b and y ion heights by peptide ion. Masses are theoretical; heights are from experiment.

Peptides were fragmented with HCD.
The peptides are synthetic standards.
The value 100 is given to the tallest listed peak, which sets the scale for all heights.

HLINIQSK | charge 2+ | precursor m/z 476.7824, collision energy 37
mz 251.150 intens 100 "b2", mz 478.277 intens 73 "b4", mz 234.145 intens 41 "y2", mz 702.414 intens 26 "y6", mz 591.361 intens 25 "b5", mz 364.234 intens 22 "b3", mz 362.203 intens 20 "y3", mz 147.113 intens 19 "y1", mz 589.330 intens 16 "y5", mz 475.287 intens 14 "y4"
mz 815.499 intens 12 "y7", mz 719.420 intens 4 "b6", mz 239.642 intens 1 "b4²⁺", mz 806.452 intens 1 "b7", mz 403.730 intens 1 "b7²⁺"

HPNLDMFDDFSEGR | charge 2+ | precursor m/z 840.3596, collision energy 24
mz 771.830 intens 100 "y13²⁺", mz 235.119 intens 68 "b2", mz 1445.600 intens 39 "y12", mz 595.283 intens 17 "y5", mz 1331.557 intens 15 "y11", mz 1103.446 intens 13 "y9", mz 710.310 intens 12 "y6", mz 972.406 intens 9 "y8", mz 1218.473 intens 9 "y10", mz 1542.653 intens 7 "y13"
mz 232.140 intens 7 "y2", mz 1085.436 intens 7 "b9", mz 825.337 intens 5 "y7", mz 970.409 intens 5 "b8", mz 577.273 intens 5 "b5", mz 462.246 intens 4 "b4", mz 708.313 intens 3 "b6", mz 448.215 intens 3 "y4", mz 349.162 intens 2 "b3", mz 175.119 intens 1 "y1"

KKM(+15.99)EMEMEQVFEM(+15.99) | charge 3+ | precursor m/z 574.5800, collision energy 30
mz 166.053 intens 100 "y1", mz 129.102 intens 53 "b2²⁺", mz 591.254 intens 27 "b9²⁺", mz 640.788 intens 19 "b10²⁺", mz 295.096 intens 14 "y2", mz 669.291 intens 9 "y5", mz 714.322 intens 7 "b11²⁺", mz 442.164 intens 7 "y3", mz 793.358 intens 4 "b6", mz 778.843 intens 4 "b12²⁺"
mz 527.224 intens 4 "b8²⁺", mz 664.316 intens 4 "b5", mz 1053.441 intens 3 "b8", mz 462.703 intens 2 "b7²⁺", mz 257.197 intens 2 "b2"

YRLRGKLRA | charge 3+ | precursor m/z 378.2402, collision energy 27
mz 407.275 intens 100 "y7²⁺", mz 544.357 intens 50 "y5", mz 295.182 intens 46 "b4²⁺", mz 487.335 intens 17 "y4", mz 272.682 intens 16 "y5²⁺", mz 323.693 intens 12 "b5²⁺", mz 320.172 intens 10 "b2", mz 444.282 intens 9 "b7²⁺", mz 350.732 intens 9 "y6²⁺", mz 387.740 intens 8 "b6²⁺"
mz 433.256 intens 5 "b3", mz 246.156 intens 4 "y2"

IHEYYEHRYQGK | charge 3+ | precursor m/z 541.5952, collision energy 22
mz 686.818 intens 100 "y10²⁺", mz 251.150 intens 65 "b2", mz 394.712 intens 25 "y6²⁺", mz 622.296 intens 16 "y9²⁺", mz 755.347 intens 11 "y11²⁺", mz 380.193 intens 9 "b3", mz 835.362 intens 7 "b6", mz 540.765 intens 3 "y8²⁺", mz 738.836 intens 2 "b11²⁺", mz 204.134 intens 2 "y2"
mz 147.113 intens 2 "y1", mz 459.233 intens 2 "y7²⁺", mz 564.765 intens 1 "b8²⁺", mz 495.256 intens 1 "y4", mz 486.714 intens 1 "b7²⁺", mz 326.182 intens 1 "y5²⁺"

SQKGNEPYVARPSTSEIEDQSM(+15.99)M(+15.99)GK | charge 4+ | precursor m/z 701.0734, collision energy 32
mz 866.418 intens 100 "b16²⁺", mz 585.237 intens 34 "y5", mz 828.323 intens 31 "y7", mz 957.365 intens 24 "y8", mz 801.897 intens 19 "b15²⁺", mz 922.961 intens 18 "b17²⁺", mz 216.098 intens 14 "b2", mz 371.180 intens 13 "b7²⁺", mz 713.296 intens 12 "y6", mz 351.170 intens 11 "y3"
mz 498.205 intens 9 "y4", mz 204.134 intens 9 "y2", mz 758.381 intens 8 "b14²⁺", mz 615.815 intens 7 "b11²⁺", mz 904.416 intens 7 "b8", mz 987.482 intens 6 "b18²⁺", mz 515.257 intens 6 "b5", mz 1044.995 intens 5 "b19²⁺", mz 147.113 intens 4 "y1", mz 905.418 intens 4 "y24³⁺"
mz 949.435 intens 4 "y17²⁺", mz 344.193 intens 4 "b3", mz 401.214 intens 3 "b4", mz 414.665 intens 3 "y7²⁺", mz 1003.484 intens 3 "b9", mz 452.712 intens 3 "b8²⁺", mz 707.857 intens 3 "b13²⁺", mz 741.353 intens 2 "b7", mz 633.293 intens 2 "y17³⁺", mz 535.728 intens 2 "y9²⁺"
mz 479.186 intens 2 "y8²⁺", mz 862.732 intens 2 "y23³⁺", mz 577.948 intens 2 "b16³⁺", mz 763.012 intens 2 "y20³⁺"

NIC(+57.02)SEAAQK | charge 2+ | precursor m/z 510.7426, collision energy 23
mz 793.351 intens 100 "y7", mz 633.320 intens 43 "y6", mz 388.165 intens 19 "b3", mz 228.134 intens 19 "b2", mz 453.721 intens 18 "y8²⁺", mz 397.179 intens 12 "y7²⁺", mz 147.113 intens 11 "y1"